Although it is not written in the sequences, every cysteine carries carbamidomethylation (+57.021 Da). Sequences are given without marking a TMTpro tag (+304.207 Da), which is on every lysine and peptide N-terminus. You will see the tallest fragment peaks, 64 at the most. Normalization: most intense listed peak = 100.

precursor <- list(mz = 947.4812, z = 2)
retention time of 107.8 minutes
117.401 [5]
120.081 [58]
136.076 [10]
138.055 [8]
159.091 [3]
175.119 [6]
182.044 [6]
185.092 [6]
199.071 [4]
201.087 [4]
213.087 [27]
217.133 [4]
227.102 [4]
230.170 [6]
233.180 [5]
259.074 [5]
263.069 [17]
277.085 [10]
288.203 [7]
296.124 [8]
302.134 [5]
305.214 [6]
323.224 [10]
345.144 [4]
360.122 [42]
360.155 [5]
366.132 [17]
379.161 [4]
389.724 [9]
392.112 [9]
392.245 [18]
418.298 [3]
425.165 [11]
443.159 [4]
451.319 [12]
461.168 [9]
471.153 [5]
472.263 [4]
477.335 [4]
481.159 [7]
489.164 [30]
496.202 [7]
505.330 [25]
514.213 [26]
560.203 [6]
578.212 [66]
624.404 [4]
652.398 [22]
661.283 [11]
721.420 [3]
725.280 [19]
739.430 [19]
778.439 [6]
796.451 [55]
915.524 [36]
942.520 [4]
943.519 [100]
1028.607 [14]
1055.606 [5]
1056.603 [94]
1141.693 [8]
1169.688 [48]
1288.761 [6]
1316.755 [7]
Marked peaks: 366.13 (y(3) +M[Oxidation]EA) | 481.16 (y(4) +D) | 578.21 (y(5) +P) | 725.28 (y(6) +F) | 392.25 (b(1) +S) | 505.33 (b(2) +I) | 652.40 (b(3) +F) | 739.43 (b(4) +S) | 796.45 (b(5) +G) | 943.52 (b(6) +F) | 1056.60 (b(7) +L) | 1169.69 (b(8) +L) | 1316.76 (b(9) +F) | 201.09 (y(2)-H2O) | 302.13 (y(3)-CH4SO) | 514.21 (y(5)-CH4SO) | 560.20 (y(5)-H2O) | 661.28 (y(6)-CH4SO) | 721.42 (b(4)-H2O) | 778.44 (b(5)-H2O) | 477.34 (a(2)) | 624.40 (a(3)) | 915.52 (a(6)) | 1028.61 (a(7)) | 1141.69 (a(8)) | 1288.76 (a(9)) | 185.09 (internal PD-CO) | 213.09 (internal PD) | 259.07 (internal M[Oxidation]E-H2O) | 263.07 (internal DM[Oxidation]) | 277.09 (internal M[Oxidation]E) | 360.12 (internal PDM[Oxidation]) | 360.16 (internal FPD) | 392.11 (internal DM[Oxidation]E) | 489.16 (internal PDM[Oxidation]E) | 120.08 (Imm-F) | 305.21 (cleaved tag)
Possible identities:
  SIFSGFLLFPDM[Oxidation]EA	99%
Modified residues: oxidation on M12 | Formula: C83[13C]7H133N15[15N]2O25S | Share of listed intensity explained: 83% | Bonds covered: 11 of 13 | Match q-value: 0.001 | Protein: Complement C1q subcomponent subunit B (C1QB, P02746) | Protein positions: 240-253 | Organism: Homo sapiens | Specificity: one end was not made by the enzyme | Residues whose order the peaks leave open: M12-A14

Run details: Source organism: Homo sapiens. Protease used: trypsin. The peptide ions were fragmented by HCD; the mass spectrometer was Orbitrap Exploris 480.